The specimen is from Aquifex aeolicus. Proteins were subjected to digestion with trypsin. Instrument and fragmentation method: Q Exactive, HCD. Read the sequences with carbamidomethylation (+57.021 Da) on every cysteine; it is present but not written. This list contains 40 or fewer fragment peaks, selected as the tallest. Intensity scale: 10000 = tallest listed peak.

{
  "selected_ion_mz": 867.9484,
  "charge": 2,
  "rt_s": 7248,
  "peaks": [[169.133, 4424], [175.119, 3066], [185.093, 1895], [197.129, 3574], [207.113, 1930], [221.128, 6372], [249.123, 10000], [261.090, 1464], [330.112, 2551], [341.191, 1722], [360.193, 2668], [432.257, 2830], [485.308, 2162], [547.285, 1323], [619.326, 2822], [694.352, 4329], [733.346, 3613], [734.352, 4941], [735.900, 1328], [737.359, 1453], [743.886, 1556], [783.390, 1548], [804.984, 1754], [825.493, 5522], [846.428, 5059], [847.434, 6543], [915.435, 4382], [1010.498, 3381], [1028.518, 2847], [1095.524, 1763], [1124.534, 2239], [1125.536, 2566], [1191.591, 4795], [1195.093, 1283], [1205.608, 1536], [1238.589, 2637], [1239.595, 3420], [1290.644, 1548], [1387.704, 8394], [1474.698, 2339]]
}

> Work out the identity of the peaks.
341.191 = y3+ +GHK | 915.435 = y8+ | 1028.518 = y9+ +I | 1191.591 = y10+ +Y | 1290.644 = y11+ +V | 1387.704 = y12+ +P | 694.352 = y12++ | 743.886 = y13++ +V | 249.123 = b2+ +TF | 1010.498 = y9-H2O+ | 221.128 = a2+ | 360.193 = PVY internal

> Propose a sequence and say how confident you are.
TFVPVYITQDMVGHK
Reliability: very high, 99%
Not ruled out: none
Looks chimeric with: EMSFNNYLDADSAVR (2+), giving 175.119 = y1+ | 261.090 = b2+ | 432.257 = y4+ | 547.285 = y5+ | 733.346 = y7+ | 846.428 = y8+